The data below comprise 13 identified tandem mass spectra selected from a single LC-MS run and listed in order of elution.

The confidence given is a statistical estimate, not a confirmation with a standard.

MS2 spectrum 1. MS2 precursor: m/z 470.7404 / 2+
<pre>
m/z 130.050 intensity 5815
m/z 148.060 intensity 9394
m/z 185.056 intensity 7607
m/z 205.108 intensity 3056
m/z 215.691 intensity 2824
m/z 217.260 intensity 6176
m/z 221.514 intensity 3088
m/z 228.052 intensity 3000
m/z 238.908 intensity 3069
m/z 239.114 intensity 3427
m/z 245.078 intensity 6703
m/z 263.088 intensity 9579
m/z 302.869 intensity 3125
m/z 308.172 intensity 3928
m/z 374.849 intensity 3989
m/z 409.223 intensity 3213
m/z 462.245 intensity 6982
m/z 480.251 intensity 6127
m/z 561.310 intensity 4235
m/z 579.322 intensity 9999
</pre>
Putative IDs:
1) GLHTAVVDE (0.99)
Precursor error: +0.1 ppm; Explained intensity: 66%; Backbone bonds with an ion: 6 of 8; Observed mass: 939.466 Da
Matched peaks: 148.06 y1 | 263.09 y2 | 308.17 b3 | 409.22 b4 | 480.25 b5 | 579.32 b6 | 130.05 y1-18 | 245.08 y2-18 | 462.25 b5-18 | 561.31 b6-18 | 239.11 internal-HT

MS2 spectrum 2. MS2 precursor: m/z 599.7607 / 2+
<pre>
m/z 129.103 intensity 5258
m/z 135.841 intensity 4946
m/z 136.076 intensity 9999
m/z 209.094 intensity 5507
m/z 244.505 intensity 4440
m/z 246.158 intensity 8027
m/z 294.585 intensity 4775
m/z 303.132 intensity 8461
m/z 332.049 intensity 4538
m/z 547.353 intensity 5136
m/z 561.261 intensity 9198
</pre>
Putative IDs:
1) (-17.03)-QPYEHADEAR (0.90)
Precursor error: +1.5 ppm; Explained intensity: 47%; Backbone bonds with an ion: 3 of 9; Observed mass: 1197.507 Da
Matched peaks: 246.16 y2 | 561.26 y5 | 209.09 b2 | 136.08 imm(Y)

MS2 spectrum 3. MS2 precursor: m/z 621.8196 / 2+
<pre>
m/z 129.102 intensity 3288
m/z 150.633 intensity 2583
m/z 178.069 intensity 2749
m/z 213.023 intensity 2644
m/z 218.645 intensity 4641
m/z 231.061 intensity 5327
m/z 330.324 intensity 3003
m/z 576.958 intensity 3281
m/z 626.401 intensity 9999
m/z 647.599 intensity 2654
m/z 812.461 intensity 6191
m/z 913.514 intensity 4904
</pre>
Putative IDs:
1) DDVTGEPLIQR (0.90)
Precursor error: -0.4 ppm; Explained intensity: 52%; Backbone bonds with an ion: 4 of 10; Observed mass: 1241.625 Da
Matched peaks: 626.40 y5 | 812.46 y7 | 913.51 y8 | 231.06 b2

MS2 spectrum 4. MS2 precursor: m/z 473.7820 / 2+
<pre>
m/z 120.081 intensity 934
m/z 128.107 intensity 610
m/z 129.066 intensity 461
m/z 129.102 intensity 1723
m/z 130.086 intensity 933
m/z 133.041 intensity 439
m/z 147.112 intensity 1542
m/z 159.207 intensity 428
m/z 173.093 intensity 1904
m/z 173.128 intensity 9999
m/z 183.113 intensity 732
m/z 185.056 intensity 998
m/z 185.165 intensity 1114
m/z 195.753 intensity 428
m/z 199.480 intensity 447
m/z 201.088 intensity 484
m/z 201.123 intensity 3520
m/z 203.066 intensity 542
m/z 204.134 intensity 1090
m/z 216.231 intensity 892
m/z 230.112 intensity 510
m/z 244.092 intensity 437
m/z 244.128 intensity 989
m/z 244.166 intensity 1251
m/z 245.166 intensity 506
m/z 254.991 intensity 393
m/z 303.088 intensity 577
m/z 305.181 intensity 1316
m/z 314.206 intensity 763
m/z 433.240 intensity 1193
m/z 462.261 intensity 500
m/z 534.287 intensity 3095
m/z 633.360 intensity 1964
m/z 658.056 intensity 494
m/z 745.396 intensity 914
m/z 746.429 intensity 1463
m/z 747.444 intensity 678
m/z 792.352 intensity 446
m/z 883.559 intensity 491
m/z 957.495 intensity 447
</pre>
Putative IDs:
1) SILVTGATGK (0.99)
Precursor error: -0.1 ppm; Explained intensity: 65%; Backbone bonds with an ion: 7 of 9; Observed mass: 945.549 Da
Matched peaks: 147.11 y1 | 204.13 y2 | 305.18 y3 | 433.24 y5 | 534.29 y6 | 633.36 y7 | 201.12 b2 | 314.21 b3 | 129.10 y1-18 | 130.09 y1-17 | 183.11 b2-18 | 173.13 a2 | 129.07 internal-GA | 173.09 internal-AT | 230.11 internal-TGA

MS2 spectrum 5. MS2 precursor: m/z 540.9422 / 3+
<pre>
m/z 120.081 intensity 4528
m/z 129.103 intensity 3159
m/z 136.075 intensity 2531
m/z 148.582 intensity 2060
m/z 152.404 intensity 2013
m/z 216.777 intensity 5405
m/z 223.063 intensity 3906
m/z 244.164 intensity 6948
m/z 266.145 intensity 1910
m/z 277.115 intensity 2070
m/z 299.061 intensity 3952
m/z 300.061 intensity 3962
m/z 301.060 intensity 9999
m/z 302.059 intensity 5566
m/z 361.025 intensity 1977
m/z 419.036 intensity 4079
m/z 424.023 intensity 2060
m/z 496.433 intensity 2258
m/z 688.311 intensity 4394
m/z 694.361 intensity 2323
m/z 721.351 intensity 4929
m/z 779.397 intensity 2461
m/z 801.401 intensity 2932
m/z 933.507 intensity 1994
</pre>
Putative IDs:
1) KDSEVEIVGGSFEPK (0.90)
Precursor error: +0.3 ppm; Explained intensity: 33%; Backbone bonds with an ion: 4 of 14; Observed mass: 1619.805 Da
Matched peaks: 244.16 y2 | 721.35 y7 | 933.51 y9 | 688.31 b6 | 801.40 b7 | 129.10 y1-18 | 120.08 imm(F)

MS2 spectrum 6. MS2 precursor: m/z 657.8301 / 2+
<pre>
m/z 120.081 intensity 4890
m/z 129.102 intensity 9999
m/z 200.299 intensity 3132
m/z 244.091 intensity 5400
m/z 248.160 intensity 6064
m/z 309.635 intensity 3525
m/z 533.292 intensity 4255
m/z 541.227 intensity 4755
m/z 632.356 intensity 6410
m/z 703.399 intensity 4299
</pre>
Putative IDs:
1) (-17.03)-QSVQDAAVDAVTK (0.90)
Precursor error: -0.5 ppm; Explained intensity: 78%; Backbone bonds with an ion: 5 of 12; Observed mass: 1313.646 Da
Matched peaks: 248.16 y2 | 533.29 y5 | 632.36 y6 | 703.40 y7 | 541.23 b5 | 129.10 y1-18 | 244.09 internal-QD

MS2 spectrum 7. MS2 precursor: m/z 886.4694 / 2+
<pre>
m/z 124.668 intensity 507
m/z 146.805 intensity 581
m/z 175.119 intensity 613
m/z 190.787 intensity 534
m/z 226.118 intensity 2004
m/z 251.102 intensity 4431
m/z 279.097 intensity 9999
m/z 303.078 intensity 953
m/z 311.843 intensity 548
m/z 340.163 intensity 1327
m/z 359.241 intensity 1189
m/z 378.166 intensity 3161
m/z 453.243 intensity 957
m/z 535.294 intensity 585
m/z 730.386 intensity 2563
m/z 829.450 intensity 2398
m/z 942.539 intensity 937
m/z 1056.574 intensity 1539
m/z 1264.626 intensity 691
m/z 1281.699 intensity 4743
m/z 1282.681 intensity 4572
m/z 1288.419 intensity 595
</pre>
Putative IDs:
1) DYVLPQNLVANADLAR (0.99)
Precursor error: -1.2 ppm; Explained intensity: 79%; Backbone bonds with an ion: 9 of 15; Observed mass: 1770.924 Da
Matched peaks: 175.12 y1 | 359.24 y3 | 730.39 y7 | 829.45 y8 | 942.54 y9 | 1056.57 y10 | 1281.70 y12 | 279.10 b2 | 378.17 b3 | 251.10 a2 | 226.12 internal-PQ | 340.16 internal-PQN | 453.24 internal-LPQN

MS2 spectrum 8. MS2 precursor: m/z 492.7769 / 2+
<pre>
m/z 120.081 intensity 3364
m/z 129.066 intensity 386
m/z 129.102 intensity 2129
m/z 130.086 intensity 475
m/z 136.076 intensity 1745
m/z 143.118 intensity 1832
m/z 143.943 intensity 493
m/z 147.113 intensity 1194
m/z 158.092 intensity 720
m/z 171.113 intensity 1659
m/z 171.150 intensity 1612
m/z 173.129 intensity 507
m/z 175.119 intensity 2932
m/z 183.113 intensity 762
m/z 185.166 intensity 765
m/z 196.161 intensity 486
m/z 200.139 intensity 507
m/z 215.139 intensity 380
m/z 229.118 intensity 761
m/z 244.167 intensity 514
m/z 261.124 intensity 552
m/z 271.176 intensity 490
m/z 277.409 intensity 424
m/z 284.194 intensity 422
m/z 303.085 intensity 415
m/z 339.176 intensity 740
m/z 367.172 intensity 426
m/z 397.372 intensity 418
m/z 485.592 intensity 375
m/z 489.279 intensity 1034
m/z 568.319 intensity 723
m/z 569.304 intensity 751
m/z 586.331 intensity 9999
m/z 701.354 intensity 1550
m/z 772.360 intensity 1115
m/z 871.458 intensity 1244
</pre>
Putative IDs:
1) LGIDPSNIR (0.99)
Precursor error: -0.8 ppm; Explained intensity: 55%; Backbone bonds with an ion: 6 of 8; Observed mass: 983.539 Da
Matched peaks: 175.12 y1 | 489.28 y4 | 586.33 y5 | 701.35 y6 | 871.46 y8 | 171.11 b2 | 284.19 b3 | 158.09 y1-17 | 271.18 y2-17 | 568.32 y5-18 | 569.30 y5-17 | 143.12 a2 | 229.12 internal-ID

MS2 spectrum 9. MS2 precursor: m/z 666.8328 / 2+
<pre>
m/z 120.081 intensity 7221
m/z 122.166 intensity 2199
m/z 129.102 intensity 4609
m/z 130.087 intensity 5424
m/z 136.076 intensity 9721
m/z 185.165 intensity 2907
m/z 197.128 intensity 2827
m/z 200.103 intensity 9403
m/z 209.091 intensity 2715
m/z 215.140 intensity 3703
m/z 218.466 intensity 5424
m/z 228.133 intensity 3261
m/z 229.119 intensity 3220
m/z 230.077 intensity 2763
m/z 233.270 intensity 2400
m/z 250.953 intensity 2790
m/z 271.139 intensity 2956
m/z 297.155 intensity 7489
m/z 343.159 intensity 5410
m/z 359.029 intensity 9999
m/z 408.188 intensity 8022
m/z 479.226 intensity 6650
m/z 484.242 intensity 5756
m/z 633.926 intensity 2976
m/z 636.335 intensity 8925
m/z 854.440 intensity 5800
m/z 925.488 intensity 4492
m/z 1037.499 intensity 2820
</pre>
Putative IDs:
1) (-17.03)-QPAQAAFPSSAFK (0.90)
Precursor error: +0.0 ppm; Explained intensity: 46%; Backbone bonds with an ion: 4 of 12; Observed mass: 1331.651 Da
Matched peaks: 636.34 y6 | 854.44 y8 | 209.09 b2 | 408.19 b4 | 479.23 b5 | 129.10 y1-18 | 130.09 y1-17 | 271.14 internal-AQA | 297.16 internal-PAQ | 343.16 internal-PSSA | 120.08 imm(F)

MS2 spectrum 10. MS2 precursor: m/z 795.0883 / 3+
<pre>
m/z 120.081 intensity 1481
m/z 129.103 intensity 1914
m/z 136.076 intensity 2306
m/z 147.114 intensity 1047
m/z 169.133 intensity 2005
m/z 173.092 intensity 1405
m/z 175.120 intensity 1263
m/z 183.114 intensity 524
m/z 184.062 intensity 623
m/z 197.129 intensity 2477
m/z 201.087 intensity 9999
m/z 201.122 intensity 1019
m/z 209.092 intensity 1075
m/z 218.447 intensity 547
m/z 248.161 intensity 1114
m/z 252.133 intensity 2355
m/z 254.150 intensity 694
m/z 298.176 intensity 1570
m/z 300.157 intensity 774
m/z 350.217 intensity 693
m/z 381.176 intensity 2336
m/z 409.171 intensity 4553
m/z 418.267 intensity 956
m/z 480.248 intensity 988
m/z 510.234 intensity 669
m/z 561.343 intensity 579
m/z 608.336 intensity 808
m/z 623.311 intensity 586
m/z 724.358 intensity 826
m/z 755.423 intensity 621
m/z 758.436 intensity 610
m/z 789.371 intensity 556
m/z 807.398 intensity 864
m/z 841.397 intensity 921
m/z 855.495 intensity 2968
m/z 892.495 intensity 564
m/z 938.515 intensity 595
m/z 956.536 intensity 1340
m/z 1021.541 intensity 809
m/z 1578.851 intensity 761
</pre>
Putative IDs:
1) (-17.03)-QPAEVPVTPSTSHITPPKDGLTK (0.90)
Precursor error: -0.0 ppm; Explained intensity: 45%; Backbone bonds with an ion: 10 of 22; Observed mass: 2382.243 Da
Matched peaks: 147.11 y1 | 248.16 y2 | 418.27 y4 | 758.44 y7 | 855.50 y8 | 956.54 y9 | 1578.85 y15 | 938.52 y18(2+) | 209.09 b2 | 409.17 b4 | 129.10 y1-18 | 201.12 y4-17(2+) | 252.13 a3 | 381.18 a4 | 298.18 internal-PVT | 300.16 internal-AEV | 510.23 internal-PSTSH | 623.31 internal-PSTSHI

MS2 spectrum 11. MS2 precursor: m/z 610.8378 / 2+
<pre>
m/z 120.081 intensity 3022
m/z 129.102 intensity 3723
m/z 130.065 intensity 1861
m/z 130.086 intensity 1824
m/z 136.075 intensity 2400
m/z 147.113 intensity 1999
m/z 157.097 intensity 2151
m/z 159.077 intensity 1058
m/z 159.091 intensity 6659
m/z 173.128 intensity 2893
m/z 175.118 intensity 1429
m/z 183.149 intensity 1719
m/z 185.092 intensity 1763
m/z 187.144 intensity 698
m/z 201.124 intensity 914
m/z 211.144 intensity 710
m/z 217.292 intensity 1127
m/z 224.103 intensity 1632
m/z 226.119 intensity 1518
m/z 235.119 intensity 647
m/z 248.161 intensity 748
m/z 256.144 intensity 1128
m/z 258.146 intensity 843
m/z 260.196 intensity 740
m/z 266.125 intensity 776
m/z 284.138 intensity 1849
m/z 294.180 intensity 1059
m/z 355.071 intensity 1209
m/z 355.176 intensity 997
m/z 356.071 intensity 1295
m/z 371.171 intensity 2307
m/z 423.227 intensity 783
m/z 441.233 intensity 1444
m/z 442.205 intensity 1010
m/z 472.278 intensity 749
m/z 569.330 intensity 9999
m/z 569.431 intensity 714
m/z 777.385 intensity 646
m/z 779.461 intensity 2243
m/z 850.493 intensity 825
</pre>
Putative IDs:
1) SPWAPLPPVEK (0.99)
Precursor error: +0.8 ppm; Explained intensity: 61%; Backbone bonds with an ion: 6 of 10; Observed mass: 1219.661 Da
Matched peaks: 147.11 y1 | 472.28 y4 | 569.33 y5 | 779.46 y7 | 850.49 y8 | 185.09 b2 | 371.17 b3 | 442.21 b4 | 129.10 y1-18 | 130.09 y1-17 | 258.15 y2-18 | 157.10 a2 | 183.15 internal-PL-28 | 211.14 internal-PL | 256.14 internal-PW-28 | 284.14 internal-PW | 294.18 internal-PPV | 355.18 internal-PWA | 159.09 imm(W)

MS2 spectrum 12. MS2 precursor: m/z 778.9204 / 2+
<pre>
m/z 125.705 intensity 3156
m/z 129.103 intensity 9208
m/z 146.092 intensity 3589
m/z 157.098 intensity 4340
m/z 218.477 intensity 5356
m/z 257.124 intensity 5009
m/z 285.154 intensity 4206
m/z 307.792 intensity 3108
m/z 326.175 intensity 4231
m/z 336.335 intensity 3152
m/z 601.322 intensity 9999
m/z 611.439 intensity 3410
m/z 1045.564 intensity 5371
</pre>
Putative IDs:
1) GVQQVLSMLPVEEK (0.90)
Precursor error: -1.1 ppm; Explained intensity: 59%; Backbone bonds with an ion: 4 of 13; Observed mass: 1555.826 Da
Matched peaks: 601.32 y5 | 1045.56 y9 | 157.10 b2 | 285.15 b3 | 129.10 a2 | 257.12 internal-QQ

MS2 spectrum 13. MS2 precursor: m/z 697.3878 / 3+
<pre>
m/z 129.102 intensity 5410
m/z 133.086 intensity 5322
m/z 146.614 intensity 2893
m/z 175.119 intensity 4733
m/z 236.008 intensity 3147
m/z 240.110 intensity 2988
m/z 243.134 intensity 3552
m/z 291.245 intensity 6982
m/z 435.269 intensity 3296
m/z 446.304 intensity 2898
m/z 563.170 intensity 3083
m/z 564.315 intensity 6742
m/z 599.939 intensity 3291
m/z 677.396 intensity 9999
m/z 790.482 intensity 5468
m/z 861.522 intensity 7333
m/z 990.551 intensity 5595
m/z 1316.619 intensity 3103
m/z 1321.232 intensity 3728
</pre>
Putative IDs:
1) GVSVQASTLGSLEALLEFLR (0.90)
Precursor error: -0.2 ppm; Explained intensity: 58%; Backbone bonds with an ion: 7 of 19; Observed mass: 2089.142 Da
Matched peaks: 175.12 y1 | 435.27 y3 | 564.32 y4 | 677.40 y5 | 790.48 y6 | 861.52 y7 | 990.55 y8 | 129.10 a2 | 243.13 internal-LE

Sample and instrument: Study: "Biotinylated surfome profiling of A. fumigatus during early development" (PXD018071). Sampled organism(s): Aspergillus fumigatus CEA10. Experimental condition: strain: CEA10; extract: SDS buffer extract. Cleaved with trypsin. Measurements were performed with Q Exactive HF as the instrument.